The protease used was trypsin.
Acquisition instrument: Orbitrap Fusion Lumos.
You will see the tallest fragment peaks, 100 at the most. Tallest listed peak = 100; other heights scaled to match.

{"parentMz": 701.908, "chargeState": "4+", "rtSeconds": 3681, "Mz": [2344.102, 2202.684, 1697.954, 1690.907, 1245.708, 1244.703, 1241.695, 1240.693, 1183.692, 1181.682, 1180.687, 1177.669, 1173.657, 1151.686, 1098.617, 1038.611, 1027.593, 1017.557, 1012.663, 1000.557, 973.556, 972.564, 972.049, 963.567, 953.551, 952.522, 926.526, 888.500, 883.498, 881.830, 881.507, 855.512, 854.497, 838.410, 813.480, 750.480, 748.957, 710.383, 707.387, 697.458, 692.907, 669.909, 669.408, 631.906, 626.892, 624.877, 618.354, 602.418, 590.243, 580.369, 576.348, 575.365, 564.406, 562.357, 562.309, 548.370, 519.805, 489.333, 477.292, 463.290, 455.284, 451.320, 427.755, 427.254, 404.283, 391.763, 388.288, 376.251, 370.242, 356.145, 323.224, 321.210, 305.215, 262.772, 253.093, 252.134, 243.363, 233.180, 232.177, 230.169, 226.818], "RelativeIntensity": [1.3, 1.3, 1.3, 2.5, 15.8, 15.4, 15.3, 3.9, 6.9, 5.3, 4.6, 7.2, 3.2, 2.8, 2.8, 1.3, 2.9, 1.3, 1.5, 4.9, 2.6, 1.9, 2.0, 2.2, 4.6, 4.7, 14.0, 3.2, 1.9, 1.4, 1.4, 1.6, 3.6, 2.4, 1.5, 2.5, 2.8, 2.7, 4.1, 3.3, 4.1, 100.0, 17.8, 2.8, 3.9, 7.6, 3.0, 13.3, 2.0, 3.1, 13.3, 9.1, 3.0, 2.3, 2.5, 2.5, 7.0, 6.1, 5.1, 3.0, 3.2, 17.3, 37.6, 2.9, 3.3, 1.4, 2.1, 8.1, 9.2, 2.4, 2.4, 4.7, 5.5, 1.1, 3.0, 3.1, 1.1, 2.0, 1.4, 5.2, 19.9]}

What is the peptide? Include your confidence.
{"(tmtpro)-ALIHDVPEEYAIHK(tmtpro)EK(tmtpro)": "99%"}

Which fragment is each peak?
tag ion at 305.215, internal PEE at 356.145, b4(2+) at 370.242, b1 at 376.251, b5(2+) at 427.755, y1 at 451.320, b6(2+) at 477.292, b2 at 489.333, y4(2+) at 575.365, internal PEEYA at 590.243, b3 at 602.418, y5(2+) at 631.906, y7(2+) at 748.957, y8(2+) at 813.480, b5 at 854.497, y10(2+) at 926.526, y3 at 1012.663

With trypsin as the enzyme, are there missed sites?
Yes: after K14 (1 in all).